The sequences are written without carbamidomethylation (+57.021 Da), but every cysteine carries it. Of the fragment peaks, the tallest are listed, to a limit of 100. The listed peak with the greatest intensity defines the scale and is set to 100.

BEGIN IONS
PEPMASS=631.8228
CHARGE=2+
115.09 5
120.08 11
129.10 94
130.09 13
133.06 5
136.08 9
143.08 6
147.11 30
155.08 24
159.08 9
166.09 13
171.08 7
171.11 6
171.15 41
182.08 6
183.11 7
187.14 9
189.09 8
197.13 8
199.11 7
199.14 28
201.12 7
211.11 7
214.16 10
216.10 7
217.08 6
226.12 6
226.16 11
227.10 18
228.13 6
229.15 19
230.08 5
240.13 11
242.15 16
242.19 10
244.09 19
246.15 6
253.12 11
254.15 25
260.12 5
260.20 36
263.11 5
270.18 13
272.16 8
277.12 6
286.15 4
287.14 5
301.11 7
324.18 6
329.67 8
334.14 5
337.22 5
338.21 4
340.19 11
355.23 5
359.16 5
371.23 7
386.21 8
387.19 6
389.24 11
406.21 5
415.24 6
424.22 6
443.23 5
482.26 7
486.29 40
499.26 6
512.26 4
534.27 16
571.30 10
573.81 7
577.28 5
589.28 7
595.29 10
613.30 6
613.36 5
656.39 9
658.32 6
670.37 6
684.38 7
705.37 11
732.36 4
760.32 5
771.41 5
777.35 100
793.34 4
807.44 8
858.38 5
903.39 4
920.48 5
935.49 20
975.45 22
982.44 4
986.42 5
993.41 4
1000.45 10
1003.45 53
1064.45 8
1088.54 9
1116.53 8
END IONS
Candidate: NEVRYDPELK (high)
Modified residues: none
Elemental formula: C55H87N15O19
Monoisotopic mass: 1261.6303 Da
Precursor error: +0.6 ppm
Intensity explained: 44%
Backbone bonds with an ion: 7 of 9
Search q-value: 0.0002
Stretches of unproven order: N1-E2, Y5-D6
Ion assignments: b6 777.35 | y1-H2O 129.10 | b8 1003.45 | y4 486.29 | y2 260.20 | y1 147.11 | a8 975.45 | b2 244.09 | VRYD internal 534.27 | y1-NH3 130.09 | y3 389.24 | PEL internal 340.19 | y2-H2O 242.19 | Imm-Y 136.08 | a9 1088.54 | b9 1116.53 | a2 216.10 | y3-H2O 371.23 | b4 499.26 | b8-NH3 986.42 | b6-NH3 760.32 | y7 920.48

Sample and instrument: Sampled organism(s): Caenorhabditis elegans. The study asks whether the disordered C-terminal domain of the synaptonemal complex protein SYP-4 carries phosphorylation sites that regulate meiotic crossovers in C. elegans. HA-tagged SYP-4 was immunoprecipitated from meiotic nuclei of synchronised young adults (three biological replicates; two trypsin-digested, one chymotrypsin-digested) and analysed for phosphosites. There are no treatment or genotype comparisons. The sample: strain: syp-4::ha(ie29); gfp::cosa-1(meIs8); genotype: HA-tagged SYP-4, GFP-tagged COSA-1; material: meiotic nuclei from germline; time: young adult (48 hours after L1); medium: peptone-enriched nematode growth medium with E. coli OP50; treatment: bait: anti-HA antibody (SYP-4::HA); extract: anti-HA immunoprecipitation, in-gel digestion. Digest: chymotrypsin.